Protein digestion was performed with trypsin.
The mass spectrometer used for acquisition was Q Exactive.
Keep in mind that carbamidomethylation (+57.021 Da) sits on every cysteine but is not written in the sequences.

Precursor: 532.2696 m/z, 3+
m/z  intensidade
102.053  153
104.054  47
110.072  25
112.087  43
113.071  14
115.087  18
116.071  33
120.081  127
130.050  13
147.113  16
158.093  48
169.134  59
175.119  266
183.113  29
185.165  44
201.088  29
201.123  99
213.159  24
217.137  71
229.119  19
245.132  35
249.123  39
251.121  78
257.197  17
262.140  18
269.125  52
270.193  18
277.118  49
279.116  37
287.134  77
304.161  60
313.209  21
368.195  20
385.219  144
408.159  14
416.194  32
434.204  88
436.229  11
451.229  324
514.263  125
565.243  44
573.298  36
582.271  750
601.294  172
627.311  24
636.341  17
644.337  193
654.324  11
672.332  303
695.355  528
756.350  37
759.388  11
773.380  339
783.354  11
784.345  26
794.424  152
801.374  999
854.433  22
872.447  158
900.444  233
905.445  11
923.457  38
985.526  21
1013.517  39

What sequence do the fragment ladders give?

For precursor m/z 532.2696 and charge 3+: neutral mass 1593.787 Da.

y ions: C-terminus first, starting mass water plus a proton (19.018):
y1 175.119: +156.101 = R
y2 304.161: +129.042 = E
y3 451.229: +147.068 = F
y4 582.271: +131.042 = M
y5 695.355: +113.084 = L/I
y6 794.424: +99.069 = V
y7 923.457: +129.033 = E
From the end of the y ladder to the whole peptide (MH+): 671.34 = a stretch of undetermined residues

b ions: N-terminus first, starting mass one proton (1.007):
b2 270.193: +269.186 = maybe L/I + R; order not shown
b3 385.219: +115.026 = D
b4 514.263: +129.044 = E
b5 601.294: +87.031 = S
b6 672.332: +71.038 = A
b7 801.374: +129.042 = E
b8 900.444: +99.070 = V
b9 1013.517: +113.073 = L/I

That gives {269.186}DESAEVLMFER; these steps do not settle the rest. Read L as L or I.

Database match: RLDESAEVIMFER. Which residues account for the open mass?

Gap 269.186 -> RL (269.185)
The peptide's calculated mass is 1593.782 Da.

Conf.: confident
Marked peaks: 104.054 imm(M), 112.087 imm(R-NH3), 120.081 imm(F), 158.093 y_1-NH3, 175.119 y_1, 185.165 VI-CO internal, 201.088 AE internal, 201.123 LD-CO internal, 213.159 VI internal, 217.137 IM-CO internal, 229.119 LD internal, 245.132 IM internal, 249.123 b_4-NH3++, 251.121 MF-CO internal, 270.193 b_2, 277.118 FE internal, 279.116 MF internal, 287.134 y_2-NH3, 304.161 y_2, 368.195 b_3-NH3, 385.219 b_3, 408.159 MFE internal, 434.204 y_3-NH3, 451.229 y_3, 514.263 b_4, 565.243 y_4-NH3, 573.298 a_5, 582.271 y_4, 601.294 b_5, 644.337 a_6, 654.324 b_6-H2O, 672.332 b_6, 695.355 y_5, 773.380 a_7, 784.345 b_7-NH3, 794.424 y_6, 801.374 b_7, 872.447 a_8, 900.444 b_8, 923.457 y_7, 985.526 a_9, 1013.517 b_9